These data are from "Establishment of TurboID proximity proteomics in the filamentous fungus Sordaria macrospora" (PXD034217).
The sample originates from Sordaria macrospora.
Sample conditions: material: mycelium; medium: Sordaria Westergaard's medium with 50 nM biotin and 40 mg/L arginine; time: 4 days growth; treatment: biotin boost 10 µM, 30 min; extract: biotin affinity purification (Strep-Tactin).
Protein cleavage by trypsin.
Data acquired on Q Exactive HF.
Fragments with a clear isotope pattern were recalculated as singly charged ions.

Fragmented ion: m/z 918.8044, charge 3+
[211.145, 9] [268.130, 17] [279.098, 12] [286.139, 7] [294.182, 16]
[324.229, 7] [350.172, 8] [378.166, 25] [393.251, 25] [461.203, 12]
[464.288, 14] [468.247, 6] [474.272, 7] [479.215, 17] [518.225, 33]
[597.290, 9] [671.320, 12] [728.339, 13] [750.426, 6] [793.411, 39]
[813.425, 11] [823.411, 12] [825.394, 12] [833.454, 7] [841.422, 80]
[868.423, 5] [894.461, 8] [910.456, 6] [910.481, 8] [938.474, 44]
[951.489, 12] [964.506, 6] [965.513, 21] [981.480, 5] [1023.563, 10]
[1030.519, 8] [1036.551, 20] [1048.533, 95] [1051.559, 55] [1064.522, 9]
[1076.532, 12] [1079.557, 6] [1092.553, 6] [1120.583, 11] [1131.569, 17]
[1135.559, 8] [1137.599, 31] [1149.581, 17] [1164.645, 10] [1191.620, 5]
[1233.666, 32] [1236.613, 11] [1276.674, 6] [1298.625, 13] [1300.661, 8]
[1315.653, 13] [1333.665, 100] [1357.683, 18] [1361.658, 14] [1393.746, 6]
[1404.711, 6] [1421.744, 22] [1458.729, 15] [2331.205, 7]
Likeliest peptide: LGHSEFGLPILS[Formyl]AAPSTPGTPVESSFK, probability 65%
Observed mass: 2753.391 Da
Annotation:
[211.145, 9](int LP) [268.130, 17](int PST-H2O) [279.098, 12](unassigned) [286.139, 7](int PST) [294.182, 16](y2)
[324.229, 7](int LPI) [350.172, 8](unassigned) [378.166, 25](unassigned) [393.251, 25](unassigned) [461.203, 12](unassigned)
[464.288, 14](unassigned) [468.247, 6](y4) [474.272, 7](unassigned) [479.215, 17](unassigned) [518.225, 33](unassigned)
[597.290, 9](y5) [671.320, 12](b6) [728.339, 13](b7) [750.426, 6](unassigned) [793.411, 39](y7)
[813.425, 11](a8) [823.411, 12](b8-H2O) [825.394, 12](unassigned) [833.454, 7](unassigned) [841.422, 80](b8)
[868.423, 5](unassigned) [894.461, 8](y8) [910.456, 6](unassigned) [910.481, 8](a9) [938.474, 44](b9)
[951.489, 12](y9) [964.506, 6](unassigned) [965.513, 21](unassigned) [981.480, 5](unassigned) [1023.563, 10](a10)
[1030.519, 8](y10-H2O) [1036.551, 20](unassigned) [1048.533, 95](y10) [1051.559, 55](b10) [1064.522, 9](unassigned)
[1076.532, 12](unassigned) [1079.557, 6](b22²⁺) [1092.553, 6](unassigned) [1120.583, 11](unassigned) [1131.569, 17](y11-H2O)
[1135.559, 8](unassigned) [1137.599, 31](unassigned) [1149.581, 17](y11) [1164.645, 10](b11) [1191.620, 5](unassigned)
[1233.666, 32](unassigned) [1236.613, 11](y12) [1276.674, 6](unassigned) [1298.625, 13](unassigned) [1300.661, 8](unassigned)
[1315.653, 13](y13-H2O) [1333.665, 100](y13) [1357.683, 18](unassigned) [1361.658, 14](unassigned) [1393.746, 6](a14)
[1404.711, 6](y14) [1421.744, 22](b14) [1458.729, 15](unassigned) [2331.205, 7](unassigned)